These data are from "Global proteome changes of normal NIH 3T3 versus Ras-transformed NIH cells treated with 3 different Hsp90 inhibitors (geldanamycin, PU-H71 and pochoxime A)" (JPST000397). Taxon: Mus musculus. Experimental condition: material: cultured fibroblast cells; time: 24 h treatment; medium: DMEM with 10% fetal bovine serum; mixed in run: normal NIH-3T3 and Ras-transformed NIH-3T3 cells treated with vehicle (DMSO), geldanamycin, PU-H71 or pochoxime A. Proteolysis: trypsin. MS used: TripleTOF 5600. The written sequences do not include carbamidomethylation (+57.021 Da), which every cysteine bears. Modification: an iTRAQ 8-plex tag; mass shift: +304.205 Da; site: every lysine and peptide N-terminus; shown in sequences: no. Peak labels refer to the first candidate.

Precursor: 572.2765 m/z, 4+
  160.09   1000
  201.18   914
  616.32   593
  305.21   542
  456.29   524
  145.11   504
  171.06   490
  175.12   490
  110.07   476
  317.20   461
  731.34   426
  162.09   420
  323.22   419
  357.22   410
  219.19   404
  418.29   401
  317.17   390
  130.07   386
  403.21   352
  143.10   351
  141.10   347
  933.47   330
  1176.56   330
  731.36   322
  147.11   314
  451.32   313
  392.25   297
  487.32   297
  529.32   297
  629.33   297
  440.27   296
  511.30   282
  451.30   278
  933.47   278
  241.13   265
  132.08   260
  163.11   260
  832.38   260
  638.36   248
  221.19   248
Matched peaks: immonium H 110.07, y_1 175.12, cleaved tag 305.21, y_3-CH4SO 357.22, b_1 392.25, b_4^2 403.21, y_4-CH4SO 456.29, b_2-H2O 511.30, y_5-CH4SO 616.32, b_5 933.47, b_7 1176.56
Peptide matches: {"SHFEQWGTLTDCVVM[Oxidation]R": "strong"}
Error: -4.7 ppm; Matched intensity: 29%; Protein: Heterogeneous nuclear ribonucleoprotein A1 (Hnrnpa1, P49312); Precursor neutral mass: 2285.077 Da; Order not fixed by the main ion series: H2-E4, W6-G7, T8-M15